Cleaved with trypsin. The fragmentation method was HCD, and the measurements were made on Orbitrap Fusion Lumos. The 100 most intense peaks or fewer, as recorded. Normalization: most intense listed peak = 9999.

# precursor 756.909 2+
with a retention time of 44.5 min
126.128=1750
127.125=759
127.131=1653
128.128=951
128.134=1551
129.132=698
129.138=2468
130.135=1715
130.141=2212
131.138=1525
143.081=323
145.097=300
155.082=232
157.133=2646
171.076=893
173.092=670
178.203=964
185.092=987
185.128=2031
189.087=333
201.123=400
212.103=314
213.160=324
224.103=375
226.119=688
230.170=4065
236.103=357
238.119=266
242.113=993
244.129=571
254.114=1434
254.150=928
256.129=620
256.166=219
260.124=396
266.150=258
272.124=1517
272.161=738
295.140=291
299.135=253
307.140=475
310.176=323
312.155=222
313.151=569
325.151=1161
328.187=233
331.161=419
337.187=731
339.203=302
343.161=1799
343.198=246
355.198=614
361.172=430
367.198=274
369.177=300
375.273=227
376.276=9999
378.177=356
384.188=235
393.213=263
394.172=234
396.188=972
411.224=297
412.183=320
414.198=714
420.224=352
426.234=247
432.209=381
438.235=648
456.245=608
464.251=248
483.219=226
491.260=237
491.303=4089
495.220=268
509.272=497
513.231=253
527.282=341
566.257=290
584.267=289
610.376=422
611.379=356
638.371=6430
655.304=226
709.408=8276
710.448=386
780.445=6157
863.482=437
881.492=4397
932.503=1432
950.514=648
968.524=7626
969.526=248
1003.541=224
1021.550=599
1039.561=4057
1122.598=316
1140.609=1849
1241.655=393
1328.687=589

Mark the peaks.
376.276 (y1) | 709.408 (y4) | 968.524 (y7) | 638.371 (y3) | 780.445 (y5) | 881.492 (y6) | 491.303 (y2) | 230.170 (intact tag) | 1039.561 (y8) | 157.133 (a2) | 129.138 (tag reporter) | 130.141 (tag reporter) | 185.128 (b2) | 1140.609 (y9) | 126.128 (tag reporter) | 130.135 (tag reporter) | 127.131 (tag reporter) | 128.134 (tag reporter) | 131.138 (tag reporter) | 242.113 (int(TAS-H2O)) | 128.128 (tag reporter) | 254.150 (b3-H2O) | 171.076 (int(ST-H2O)) | 127.125 (tag reporter) | 272.161 (b3) | 129.132 (tag reporter) | 226.119 (int(TAA-H2O)) | 173.092 (int(TA)) | 950.514 (y7-H2O) | 355.198 (b4-H2O) | 456.245 (b5-H2O) | 1021.550 (y8-H2O) | 1328.687 (y11) | 244.129 (int(TAA)) | 863.482 (y6-H2O) | 361.172 (int(STTA)) | 331.161 (int(ASTA)) | 201.123 (int(LS)) | 260.124 (int(TAS)) | 1241.655 (y10) | 527.282 (b6-H2O) | 189.087 (int(ST)) | 143.081 (int(AA)) | 1122.598 (y9-H2O) | 145.097 (int(TA-CO)) | 969.526 (y7 13C) | 155.082 (int(TA-H2O))

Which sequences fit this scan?
ALSTTASTAAFDK(tmt)
Certainty: firm
Also possible: none close

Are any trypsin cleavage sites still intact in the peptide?
Count: 0.

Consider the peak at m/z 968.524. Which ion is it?
The signal at m/z 968.524 is annotated y7: the last 7 residues (STAAFDK), charge 1+.

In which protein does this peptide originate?
Selenocysteine-specific elongation factor (Eefsec, Q9JHW4), residues 26 to 38.